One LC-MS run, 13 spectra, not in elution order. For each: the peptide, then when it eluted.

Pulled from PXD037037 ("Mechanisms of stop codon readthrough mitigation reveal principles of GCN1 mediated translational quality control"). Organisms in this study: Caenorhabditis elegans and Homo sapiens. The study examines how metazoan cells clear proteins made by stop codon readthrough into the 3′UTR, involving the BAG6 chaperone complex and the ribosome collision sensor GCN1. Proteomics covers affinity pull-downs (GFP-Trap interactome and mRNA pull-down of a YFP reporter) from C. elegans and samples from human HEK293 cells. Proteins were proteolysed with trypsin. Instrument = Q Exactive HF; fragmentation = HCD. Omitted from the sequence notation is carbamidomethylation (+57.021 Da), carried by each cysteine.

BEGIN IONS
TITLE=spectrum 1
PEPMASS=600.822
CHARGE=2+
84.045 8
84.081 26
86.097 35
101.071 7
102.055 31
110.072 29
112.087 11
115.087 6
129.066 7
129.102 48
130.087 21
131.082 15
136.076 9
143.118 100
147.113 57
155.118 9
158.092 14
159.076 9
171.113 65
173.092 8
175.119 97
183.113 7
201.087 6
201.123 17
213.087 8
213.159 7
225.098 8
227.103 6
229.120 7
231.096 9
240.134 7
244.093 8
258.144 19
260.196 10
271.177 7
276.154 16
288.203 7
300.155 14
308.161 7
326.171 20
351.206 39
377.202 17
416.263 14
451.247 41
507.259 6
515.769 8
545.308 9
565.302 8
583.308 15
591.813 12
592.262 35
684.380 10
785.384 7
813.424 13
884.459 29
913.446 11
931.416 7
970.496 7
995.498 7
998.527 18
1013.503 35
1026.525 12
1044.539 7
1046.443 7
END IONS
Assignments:
| m/z | ion |
|---|---|
| 84.045 | Imm-E-18 |
| 86.097 | Imm-L/I |
| 101.071 | Imm-Q |
| 102.055 | Imm-E |
| 112.087 | Imm-R-17 |
| 143.118 | a2 |
| 158.092 | y1-17 |
| 171.113 | b2 |
| 173.092 | internal EA-28 |
| 175.119 | y1 |
| 201.087 | internal EA |
| 201.123 | internal VE-28 |
| 229.120 | internal VE |
| 271.177 | y2-17 |
| 288.203 | y2 |
| 300.155 | b3 |
| 351.206 | y5(2+) |
| 416.263 | y3 |
| 451.247 | y7(2+) |
| 507.259 | y8-17(2+) |
| 515.769 | y8(2+) |
| 545.308 | y4 |
| 565.302 | y9(2+) |
| 591.813 | precursor-18(2+) |
| 684.380 | y5-17 |
| 785.384 | b7 |
| 813.424 | y6-17 |
| 884.459 | y7-17 |
| 913.446 | b8 |
| 998.527 | a9 |
| 1013.503 | y8-17 |
| 1026.525 | b9 |
What it could be: {"AVEAEREQLR": "almost certain, 99%"}
Recorded at 24.8 min

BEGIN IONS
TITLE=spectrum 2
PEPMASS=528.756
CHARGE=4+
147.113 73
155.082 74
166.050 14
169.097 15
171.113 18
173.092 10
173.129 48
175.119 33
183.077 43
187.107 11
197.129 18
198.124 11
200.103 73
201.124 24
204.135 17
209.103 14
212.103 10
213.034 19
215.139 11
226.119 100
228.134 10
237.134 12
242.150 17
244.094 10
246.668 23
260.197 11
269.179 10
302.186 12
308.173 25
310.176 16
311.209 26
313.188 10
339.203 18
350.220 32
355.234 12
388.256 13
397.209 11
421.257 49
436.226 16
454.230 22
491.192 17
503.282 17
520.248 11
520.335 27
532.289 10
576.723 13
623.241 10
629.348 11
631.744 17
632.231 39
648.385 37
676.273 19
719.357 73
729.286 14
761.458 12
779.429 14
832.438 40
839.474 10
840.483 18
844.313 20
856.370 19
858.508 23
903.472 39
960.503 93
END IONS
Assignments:
| m/z | ion |
|---|---|
| 147.113 | y1 |
| 308.173 | internal VHA |
| 310.176 | y2 |
| 313.188 | internal QLA |
| 350.220 | b3 |
| 397.209 | y3 |
| 421.257 | b4 |
| 454.230 | y4 |
| 491.192 | y8(2+) |
| 576.723 | y10(2+) |
| 631.744 | y11-18(2+) |
| 648.385 | b6 |
| 676.273 | y12(2+) |
| 729.286 | y6 |
| 844.313 | y7 |
What it could be: {"IVHAVQLAQGNHDCDGSYK": "almost certain, 99%"}
Recorded at 50.0 min

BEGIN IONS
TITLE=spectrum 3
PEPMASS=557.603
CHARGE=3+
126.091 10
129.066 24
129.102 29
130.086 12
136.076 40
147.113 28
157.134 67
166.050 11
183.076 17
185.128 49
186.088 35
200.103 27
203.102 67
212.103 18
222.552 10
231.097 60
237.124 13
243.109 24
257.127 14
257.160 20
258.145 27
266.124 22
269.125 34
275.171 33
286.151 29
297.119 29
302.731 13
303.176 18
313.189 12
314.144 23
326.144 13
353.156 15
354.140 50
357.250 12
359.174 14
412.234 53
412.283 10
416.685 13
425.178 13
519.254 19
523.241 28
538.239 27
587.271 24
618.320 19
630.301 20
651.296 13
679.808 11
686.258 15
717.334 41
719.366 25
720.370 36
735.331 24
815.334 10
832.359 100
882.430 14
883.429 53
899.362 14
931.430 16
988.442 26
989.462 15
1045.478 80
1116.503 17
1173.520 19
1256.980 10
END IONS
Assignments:
| m/z | ion |
|---|---|
| 129.066 | internal GA |
| 129.102 | y1-18 |
| 130.086 | y1-17 |
| 147.113 | y1 |
| 157.134 | a2 |
| 185.128 | b2 |
| 186.088 | internal QG |
| 200.103 | internal AQ |
| 243.109 | internal QGG |
| 257.160 | y2-18 |
| 258.145 | y2-17 |
| 266.124 | internal HQ |
| 275.171 | y2 |
| 313.189 | b3 |
| 314.144 | internal AQGG |
| 359.174 | y6(2+) |
| 412.234 | y3 |
| 416.685 | y7(2+) |
| 523.241 | y10(2+) |
| 587.271 | y12(2+) |
| 630.301 | y5 |
| 651.296 | y14(2+) |
| 679.808 | y15(2+) |
| 717.334 | y6 |
| 735.331 | y16-17(2+) |
| 815.334 | y7-17 |
| 832.359 | y7 |
| 931.430 | y8 |
| 988.442 | y9 |
| 1045.478 | y10 |
| 1116.503 | y11 |
| 1173.520 | y12 |
What it could be: {"IAQGGAGAGGVDSSMHQK": "almost certain, 99%"}
Probable co-eluting peptide: TEYTVSEQR, charge 2, m/z 556.77; its peaks: b2 231.097, y2 303.176, y4 519.254, y5 618.320, y6 719.366, y7 882.430
Recorded at 30.0 min

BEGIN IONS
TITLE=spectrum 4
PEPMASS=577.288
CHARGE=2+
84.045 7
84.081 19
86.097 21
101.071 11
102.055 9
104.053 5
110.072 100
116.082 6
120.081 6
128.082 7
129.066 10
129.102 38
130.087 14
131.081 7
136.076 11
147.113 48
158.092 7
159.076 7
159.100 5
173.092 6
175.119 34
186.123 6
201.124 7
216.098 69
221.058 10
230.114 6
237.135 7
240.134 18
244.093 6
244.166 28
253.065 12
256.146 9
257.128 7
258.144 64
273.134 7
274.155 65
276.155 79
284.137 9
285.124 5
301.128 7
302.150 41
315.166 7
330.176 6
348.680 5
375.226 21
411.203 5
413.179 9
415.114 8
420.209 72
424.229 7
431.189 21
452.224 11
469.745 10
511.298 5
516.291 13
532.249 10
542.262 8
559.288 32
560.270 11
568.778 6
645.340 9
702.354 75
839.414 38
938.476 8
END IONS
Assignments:
| m/z | ion |
|---|---|
| 84.045 | Imm-E-18 |
| 86.097 | Imm-L/I |
| 102.055 | Imm-E |
| 110.072 | Imm-H |
| 158.092 | y1-17 |
| 175.119 | y1 |
| 216.098 | b2 |
| 244.093 | internal GEG |
| 315.166 | b3 |
| 411.203 | y8-18(2+) |
| 420.209 | y8(2+) |
| 424.229 | a4 |
| 452.224 | b4 |
| 469.745 | y9(2+) |
| 516.291 | y5 |
| 568.778 | precursor-17(2+) |
| 645.340 | y6 |
| 702.354 | y7 |
| 839.414 | y8 |
| 938.476 | y9 |
What it could be: {"TNVHGEGNGIR": "almost certain, 99%"}
Recorded at 14.1 min

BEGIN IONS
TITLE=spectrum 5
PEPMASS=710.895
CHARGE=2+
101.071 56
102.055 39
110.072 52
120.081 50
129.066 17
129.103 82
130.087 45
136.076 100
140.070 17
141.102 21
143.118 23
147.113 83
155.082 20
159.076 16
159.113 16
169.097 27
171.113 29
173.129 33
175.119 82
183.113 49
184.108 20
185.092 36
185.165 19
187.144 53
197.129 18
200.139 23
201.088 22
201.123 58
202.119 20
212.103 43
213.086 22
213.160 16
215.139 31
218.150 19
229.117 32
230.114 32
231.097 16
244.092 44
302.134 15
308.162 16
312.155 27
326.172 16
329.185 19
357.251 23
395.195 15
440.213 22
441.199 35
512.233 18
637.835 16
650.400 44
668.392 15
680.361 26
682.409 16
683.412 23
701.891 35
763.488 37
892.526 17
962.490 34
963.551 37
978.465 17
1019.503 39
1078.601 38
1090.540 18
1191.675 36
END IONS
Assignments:
| m/z | ion |
|---|---|
| 101.071 | a1 |
| 102.055 | Imm-E |
| 129.103 | y1-18 |
| 130.087 | y1-17 |
| 136.076 | Imm-Y |
| 147.113 | y1 |
| 202.119 | a2 |
| 212.103 | b2-18 |
| 213.086 | b2-17 |
| 230.114 | b2 |
| 326.172 | b3-17 |
| 440.213 | b4-18 |
| 441.199 | b4-17 |
| 512.233 | b5-17 |
| 637.835 | b11(2+) |
| 650.400 | y5 |
| 701.891 | precursor-18(2+) |
| 763.488 | y6 |
| 892.526 | y7 |
| 1078.601 | y9 |
| 1191.675 | y10 |
What it could be: {"QTLDAEIAIYRK": "almost certain, 99%"}
Recorded at 85.8 min

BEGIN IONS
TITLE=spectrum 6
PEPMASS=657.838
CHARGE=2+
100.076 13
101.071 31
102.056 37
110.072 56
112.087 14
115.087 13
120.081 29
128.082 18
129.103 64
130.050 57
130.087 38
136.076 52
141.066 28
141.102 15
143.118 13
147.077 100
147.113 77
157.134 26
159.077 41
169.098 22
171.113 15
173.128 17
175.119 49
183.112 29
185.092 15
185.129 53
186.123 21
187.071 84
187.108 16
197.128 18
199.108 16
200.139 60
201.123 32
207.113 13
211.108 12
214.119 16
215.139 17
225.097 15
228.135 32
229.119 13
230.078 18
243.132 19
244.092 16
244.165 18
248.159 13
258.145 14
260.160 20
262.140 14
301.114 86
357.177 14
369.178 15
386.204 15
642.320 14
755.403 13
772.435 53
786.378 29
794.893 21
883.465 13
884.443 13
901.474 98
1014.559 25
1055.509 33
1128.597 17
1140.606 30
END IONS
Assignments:
| m/z | ion |
|---|---|
| 101.071 | Imm-Q |
| 102.056 | Imm-E |
| 112.087 | Imm-R-17 |
| 130.050 | y1-17 |
| 147.077 | y1 |
| 159.077 | a2 |
| 187.071 | b2 |
| 243.132 | y2-17 |
| 260.160 | y2 |
| 301.114 | b3 |
| 357.177 | y3-17 |
| 642.320 | y5-17 |
| 755.403 | y6-17 |
| 772.435 | y6 |
| 883.465 | y7-18 |
| 884.443 | y7-17 |
| 901.474 | y7 |
| 1014.559 | y8 |
| 1055.509 | b9 |
| 1128.597 | y9 |
What it could be: {"GENIELRENLQ": "almost certain, 99%"}
Recorded at 74.0 min

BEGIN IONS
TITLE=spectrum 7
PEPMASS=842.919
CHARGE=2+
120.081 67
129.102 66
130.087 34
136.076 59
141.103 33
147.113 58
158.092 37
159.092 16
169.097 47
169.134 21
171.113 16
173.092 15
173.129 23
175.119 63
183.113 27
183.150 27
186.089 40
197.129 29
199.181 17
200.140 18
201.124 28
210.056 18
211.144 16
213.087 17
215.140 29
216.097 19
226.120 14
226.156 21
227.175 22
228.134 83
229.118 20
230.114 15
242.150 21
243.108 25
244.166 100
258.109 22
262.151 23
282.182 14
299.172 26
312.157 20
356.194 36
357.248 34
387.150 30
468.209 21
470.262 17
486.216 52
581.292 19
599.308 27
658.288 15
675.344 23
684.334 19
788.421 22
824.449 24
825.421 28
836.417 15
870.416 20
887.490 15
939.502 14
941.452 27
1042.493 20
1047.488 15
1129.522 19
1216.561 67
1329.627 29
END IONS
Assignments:
| m/z | ion |
|---|---|
| 120.081 | Imm-F |
| 158.092 | y1-17 |
| 175.119 | y1 |
| 200.140 | a2 |
| 228.134 | b2 |
| 262.151 | y2 |
| 356.194 | b3 |
| 870.416 | y7 |
| 941.452 | y8 |
| 1042.493 | y9 |
| 1129.522 | y10 |
| 1216.561 | y11 |
| 1329.627 | y12 |
What it could be: {"INQLSSTAFNAFESR": "almost certain, 99%"}
Recorded at 116.4 min

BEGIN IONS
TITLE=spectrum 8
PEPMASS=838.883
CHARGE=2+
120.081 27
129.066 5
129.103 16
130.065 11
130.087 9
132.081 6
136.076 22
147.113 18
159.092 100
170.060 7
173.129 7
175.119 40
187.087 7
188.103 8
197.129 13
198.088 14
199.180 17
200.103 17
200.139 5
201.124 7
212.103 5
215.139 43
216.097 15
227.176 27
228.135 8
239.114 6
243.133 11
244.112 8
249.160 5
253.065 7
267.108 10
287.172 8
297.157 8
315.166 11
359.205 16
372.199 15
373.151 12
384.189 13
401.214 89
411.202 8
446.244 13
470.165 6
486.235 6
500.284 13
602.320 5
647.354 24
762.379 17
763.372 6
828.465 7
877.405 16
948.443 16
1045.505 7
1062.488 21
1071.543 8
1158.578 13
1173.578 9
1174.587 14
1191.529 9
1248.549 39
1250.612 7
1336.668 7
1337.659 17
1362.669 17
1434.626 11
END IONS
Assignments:
| m/z | ion |
|---|---|
| 120.081 | Imm-F |
| 159.092 | Imm-W |
| 175.119 | y1 |
| 197.129 | internal VP |
| 215.139 | a2 |
| 243.133 | b2 |
| 373.151 | internal WGE |
| 384.189 | y3-17 |
| 401.214 | y3 |
| 411.202 | b3-18 |
| 486.235 | b4 |
| 500.284 | y4 |
| 647.354 | y5 |
| 762.379 | y6 |
| 877.405 | y7 |
| 948.443 | y8 |
| 1062.488 | y9 |
| 1191.529 | y10 |
| 1248.549 | y11 |
| 1434.626 | y12 |
What it could be: {"EIWGENADDFVPER": "almost certain, 99%"}
Recorded at 119.2 min

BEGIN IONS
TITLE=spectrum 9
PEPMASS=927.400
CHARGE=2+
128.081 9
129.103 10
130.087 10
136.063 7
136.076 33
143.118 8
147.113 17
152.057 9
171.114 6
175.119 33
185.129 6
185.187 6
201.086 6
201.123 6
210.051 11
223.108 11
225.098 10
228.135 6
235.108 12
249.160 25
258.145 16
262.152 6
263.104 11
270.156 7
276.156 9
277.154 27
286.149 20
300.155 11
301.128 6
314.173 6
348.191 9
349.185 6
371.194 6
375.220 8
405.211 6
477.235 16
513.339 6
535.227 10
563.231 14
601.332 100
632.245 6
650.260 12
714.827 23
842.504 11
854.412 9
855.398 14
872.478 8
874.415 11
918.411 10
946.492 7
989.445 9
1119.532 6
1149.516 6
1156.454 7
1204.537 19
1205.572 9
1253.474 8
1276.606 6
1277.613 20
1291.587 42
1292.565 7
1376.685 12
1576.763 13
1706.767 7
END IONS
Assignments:
| m/z | ion |
|---|---|
| 136.076 | Imm-Y |
| 175.119 | y1 |
| 201.123 | internal VT |
| 225.098 | internal HS |
| 235.108 | a2 |
| 263.104 | b2 |
| 286.149 | y2-18 |
| 301.128 | internal YH |
| 405.211 | y3 |
| 563.231 | b4 |
| 601.332 | y5 |
| 632.245 | b5-18 |
| 650.260 | b5 |
| 714.827 | y13(2+) |
| 874.415 | y8 |
| 918.411 | precursor-18(2+) |
| 989.445 | y9 |
| 1204.537 | y11 |
| 1253.474 | b11 |
| 1291.587 | y12 |
What it could be: {"DFYHSSQDSADPVTER": "almost certain, 99%"}
Probable co-eluting peptide: YLAEVASGDDRNSVVEK, charge 2, m/z 926.46; its peaks: y1 147.113, y2 276.156, b2 277.154, b3 348.191, b4 477.235, y8 946.492, y11 1205.572, b15 1576.763
Recorded at 63.2 min

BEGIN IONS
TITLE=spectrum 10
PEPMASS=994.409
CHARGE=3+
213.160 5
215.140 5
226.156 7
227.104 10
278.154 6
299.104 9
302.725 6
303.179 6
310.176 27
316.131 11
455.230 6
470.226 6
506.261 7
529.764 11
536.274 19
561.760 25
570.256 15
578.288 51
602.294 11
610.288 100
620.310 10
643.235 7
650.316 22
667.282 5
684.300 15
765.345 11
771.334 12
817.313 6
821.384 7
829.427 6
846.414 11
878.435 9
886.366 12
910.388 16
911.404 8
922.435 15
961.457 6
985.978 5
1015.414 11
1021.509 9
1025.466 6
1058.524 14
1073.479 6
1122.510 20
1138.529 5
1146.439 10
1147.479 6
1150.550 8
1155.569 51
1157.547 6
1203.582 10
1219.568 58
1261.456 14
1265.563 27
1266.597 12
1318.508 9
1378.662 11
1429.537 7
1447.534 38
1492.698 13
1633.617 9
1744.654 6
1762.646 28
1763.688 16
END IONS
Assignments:
| m/z | ion |
|---|---|
| 226.156 | b2 |
| 227.104 | b4-17(2+) |
| 310.176 | y2 |
| 316.131 | internal EW |
| 455.230 | internal PPM[Oxidation]I |
| 470.226 | b4 |
| 529.764 | y9-64(2+) |
| 536.274 | y4 |
| 561.760 | y9(2+) |
| 578.288 | y10-64(2+) |
| 610.288 | y10(2+) |
| 643.235 | internal PEDWD |
| 650.316 | y5 |
| 684.300 | internal PPM[Oxidation]IDN |
| 765.345 | y6 |
| 771.334 | b6 |
| 817.313 | b13(2+) |
| 878.435 | y7 |
| 886.366 | b7 |
| 1015.414 | b8 |
| 1025.466 | y8 |
| 1058.524 | y9-64 |
| 1122.510 | y9 |
| 1146.439 | b9 |
| 1155.569 | y10-64 |
| 1219.568 | y10 |
| 1261.456 | b10 |
| 1318.508 | b11 |
| 1429.537 | b12-18 |
| 1447.534 | b12 |
| 1633.617 | b13 |
| 1744.654 | b14-18 |
| 1762.646 | b14 |
What it could be: {"KPEDWDDEMDGEWEPPM[Oxidation]IDNPEYK": "almost certain, 99%"}
Recorded at 130.6 min

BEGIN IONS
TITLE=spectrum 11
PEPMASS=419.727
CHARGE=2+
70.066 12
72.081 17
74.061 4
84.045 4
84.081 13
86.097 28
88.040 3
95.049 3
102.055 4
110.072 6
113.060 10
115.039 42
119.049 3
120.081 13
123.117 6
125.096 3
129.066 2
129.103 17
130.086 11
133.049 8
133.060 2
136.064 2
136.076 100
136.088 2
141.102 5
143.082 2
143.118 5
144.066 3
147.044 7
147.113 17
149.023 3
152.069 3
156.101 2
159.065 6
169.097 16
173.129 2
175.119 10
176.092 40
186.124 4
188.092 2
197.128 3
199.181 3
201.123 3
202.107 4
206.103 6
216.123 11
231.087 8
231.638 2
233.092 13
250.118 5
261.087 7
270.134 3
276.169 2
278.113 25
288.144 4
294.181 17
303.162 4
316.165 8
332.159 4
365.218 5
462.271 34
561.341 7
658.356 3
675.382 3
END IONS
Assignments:
| m/z | ion |
|---|---|
| 70.066 | Imm-P |
| 72.081 | Imm-V |
| 84.081 | Imm-K-17 |
| 120.081 | Imm-F |
| 129.103 | y1-18 |
| 130.086 | y1-17 |
| 136.076 | Imm-Y |
| 141.102 | internal PA-28 |
| 147.113 | y1 |
| 169.097 | internal PA |
| 197.128 | internal VP |
| 231.638 | y4(2+) |
| 250.118 | a2 |
| 261.087 | b2-17 |
| 276.169 | y2-18 |
| 278.113 | b2 |
| 294.181 | y2 |
| 316.165 | internal PAF |
| 365.218 | y3 |
| 462.271 | y4 |
| 561.341 | y5 |
| 658.356 | y6-17 |
| 675.382 | y6 |
What it could be: {"YNVPAFK": "almost certain, 99%"}
Recorded at 73.1 min

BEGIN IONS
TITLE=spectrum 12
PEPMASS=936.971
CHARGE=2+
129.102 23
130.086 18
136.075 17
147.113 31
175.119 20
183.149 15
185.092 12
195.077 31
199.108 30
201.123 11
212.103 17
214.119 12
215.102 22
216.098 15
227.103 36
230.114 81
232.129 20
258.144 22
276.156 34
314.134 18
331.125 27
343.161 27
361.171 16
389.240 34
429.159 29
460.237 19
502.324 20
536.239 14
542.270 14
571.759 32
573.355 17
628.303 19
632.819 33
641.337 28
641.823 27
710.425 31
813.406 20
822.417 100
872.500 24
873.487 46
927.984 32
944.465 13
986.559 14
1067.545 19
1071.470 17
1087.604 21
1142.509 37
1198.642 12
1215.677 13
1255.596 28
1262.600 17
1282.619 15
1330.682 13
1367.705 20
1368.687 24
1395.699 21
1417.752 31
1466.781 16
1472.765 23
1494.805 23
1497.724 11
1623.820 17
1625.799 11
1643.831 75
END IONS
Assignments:
| m/z | ion |
|---|---|
| 129.102 | y1-18 |
| 130.086 | y1-17 |
| 136.075 | Imm-Y |
| 147.113 | y1 |
| 199.108 | internal PE-28 |
| 212.103 | b2-18 |
| 227.103 | internal PE |
| 230.114 | b2 |
| 258.144 | y2-18 |
| 276.156 | y2 |
| 314.134 | internal PES |
| 331.125 | internal SDQ |
| 389.240 | y3 |
| 429.159 | internal PESD |
| 502.324 | y4 |
| 573.355 | y5 |
| 710.425 | y6 |
| 813.406 | y14-18(2+) |
| 822.417 | y14(2+) |
| 873.487 | y7 |
| 986.559 | y8 |
| 1087.604 | y9 |
| 1198.642 | y10-17 |
| 1215.677 | y10 |
| 1643.831 | y14 |
What it could be: {"TQPESDQTIYHAIIEK": "almost certain, 99%"}
Recorded at 89.4 min

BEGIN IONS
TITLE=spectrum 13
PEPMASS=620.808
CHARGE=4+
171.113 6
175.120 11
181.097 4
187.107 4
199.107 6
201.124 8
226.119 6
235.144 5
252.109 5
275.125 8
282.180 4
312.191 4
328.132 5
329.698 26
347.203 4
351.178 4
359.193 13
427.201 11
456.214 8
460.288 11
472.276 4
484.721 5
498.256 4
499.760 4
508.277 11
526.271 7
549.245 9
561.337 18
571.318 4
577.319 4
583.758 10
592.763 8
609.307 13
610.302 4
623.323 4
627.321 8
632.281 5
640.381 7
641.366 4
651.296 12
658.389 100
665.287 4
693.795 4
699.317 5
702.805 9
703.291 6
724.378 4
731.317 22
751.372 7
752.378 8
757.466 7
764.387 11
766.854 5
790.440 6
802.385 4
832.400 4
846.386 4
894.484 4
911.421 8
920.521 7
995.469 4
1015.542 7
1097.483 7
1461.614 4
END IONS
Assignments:
| m/z | ion |
|---|---|
| 171.113 | internal PT-28 |
| 175.120 | y1 |
| 181.097 | internal PT-18 |
| 199.107 | internal PT |
| 275.125 | b2 |
| 312.191 | internal PTL |
| 329.698 | y6(2+) |
| 347.203 | y3 |
| 456.214 | b7(2+) |
| 460.288 | y4 |
| 484.721 | b8(2+) |
| 549.245 | b9(2+) |
| 561.337 | y5 |
| 583.758 | b10-18(2+) |
| 592.763 | b10(2+) |
| 640.381 | y6-18 |
| 641.366 | y6-17 |
| 651.296 | b5 |
| 658.389 | y6 |
| 665.287 | b11-18(2+) |
| 693.795 | b12-18(2+) |
| 702.805 | b12(2+) |
| 731.317 | b13(2+) |
| 757.466 | y7 |
| 764.387 | b6 |
| 911.421 | b7 |
| 920.521 | y8 |
| 1097.483 | b9 |
| 1461.614 | b13 |
What it could be: {"HHQTFIM[Oxidation]GESYGGVYVPTLTAR": "almost certain, 99%"}
Probable co-eluting peptide: NHVSIAELYETELPDK, charge 3, m/z 619.98; its peaks: b2 252.109, b3 351.178, y3 359.193, y4 472.276, b7 751.372
Recorded at 115.0 min